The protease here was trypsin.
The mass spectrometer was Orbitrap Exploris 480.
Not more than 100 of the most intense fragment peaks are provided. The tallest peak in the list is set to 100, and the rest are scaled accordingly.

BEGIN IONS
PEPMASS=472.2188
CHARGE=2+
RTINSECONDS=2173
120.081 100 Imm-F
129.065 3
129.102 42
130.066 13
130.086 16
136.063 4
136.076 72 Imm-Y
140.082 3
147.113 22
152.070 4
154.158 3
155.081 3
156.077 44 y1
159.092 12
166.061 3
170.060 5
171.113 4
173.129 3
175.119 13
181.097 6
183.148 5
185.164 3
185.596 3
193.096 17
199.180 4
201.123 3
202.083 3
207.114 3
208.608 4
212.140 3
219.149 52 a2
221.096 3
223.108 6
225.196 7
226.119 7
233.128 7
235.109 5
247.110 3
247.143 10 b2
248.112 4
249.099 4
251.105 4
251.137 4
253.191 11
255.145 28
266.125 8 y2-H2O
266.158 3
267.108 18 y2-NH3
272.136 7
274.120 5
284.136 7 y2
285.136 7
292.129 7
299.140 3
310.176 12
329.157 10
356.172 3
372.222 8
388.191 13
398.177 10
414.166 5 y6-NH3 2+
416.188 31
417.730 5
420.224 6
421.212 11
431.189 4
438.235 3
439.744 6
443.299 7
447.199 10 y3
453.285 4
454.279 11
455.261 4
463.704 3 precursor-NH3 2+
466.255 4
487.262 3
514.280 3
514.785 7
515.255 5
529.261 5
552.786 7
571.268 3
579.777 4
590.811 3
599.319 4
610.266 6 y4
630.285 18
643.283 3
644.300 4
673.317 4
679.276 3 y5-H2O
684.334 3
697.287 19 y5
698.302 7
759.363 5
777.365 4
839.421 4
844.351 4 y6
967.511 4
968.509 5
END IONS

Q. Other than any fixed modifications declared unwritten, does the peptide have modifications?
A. Negative.

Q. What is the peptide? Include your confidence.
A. VFSYYQH
Est. probability: 0.99
Not ruled out: none found